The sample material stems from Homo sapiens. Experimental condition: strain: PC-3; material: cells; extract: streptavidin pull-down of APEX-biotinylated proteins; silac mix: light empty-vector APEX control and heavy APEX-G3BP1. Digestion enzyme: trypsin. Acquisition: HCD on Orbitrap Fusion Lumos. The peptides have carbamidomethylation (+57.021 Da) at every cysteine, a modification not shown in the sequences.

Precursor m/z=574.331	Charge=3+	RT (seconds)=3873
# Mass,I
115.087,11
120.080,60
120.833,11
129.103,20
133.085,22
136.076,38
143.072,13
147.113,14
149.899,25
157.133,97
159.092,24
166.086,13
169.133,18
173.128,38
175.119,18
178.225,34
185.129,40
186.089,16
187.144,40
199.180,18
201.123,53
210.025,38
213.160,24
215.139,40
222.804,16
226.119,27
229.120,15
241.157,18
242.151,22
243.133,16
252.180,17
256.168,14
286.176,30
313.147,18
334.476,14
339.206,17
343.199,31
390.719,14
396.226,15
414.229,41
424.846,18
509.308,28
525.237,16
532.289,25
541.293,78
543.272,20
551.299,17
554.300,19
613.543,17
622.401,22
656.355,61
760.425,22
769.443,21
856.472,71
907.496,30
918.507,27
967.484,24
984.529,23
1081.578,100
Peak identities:
mz,ion
1081.578,y_9+
157.133,a_2+
541.293,y_9++
856.472,y_7+
656.355,y_5+
201.123,int(SI)
414.229,y_3+
185.129,b_2+
215.139,int(IT)
187.144,int(IT-CO)
173.128,int(SI-CO)
343.199,int(TIAG)
286.176,b_3+
509.308,b_6-H2O+
226.119,int(PQ)
532.289,y_9-H2O++
967.484,y_8-NH3+
984.529,y_8+
622.401,b_7-H2O+
242.151,int(IAG)
760.425,y_14-NH3++
769.443,y_6+
543.272,y_4+
339.206,int(IPQ)
243.133,int(IE)
396.226,int(GIPQ)
Sequence: AITIAGIPQSIIECVK[+8.0142]
Confidence in the match: 0.99
Modifications: a heavy SILAC label on K16
Formula: C70[13C]6H133N17[15N]2O23S
Monoisotopic mass: 1719.9684 Da
Backbone bonds with an ion: 9 of 15
Species: Homo sapiens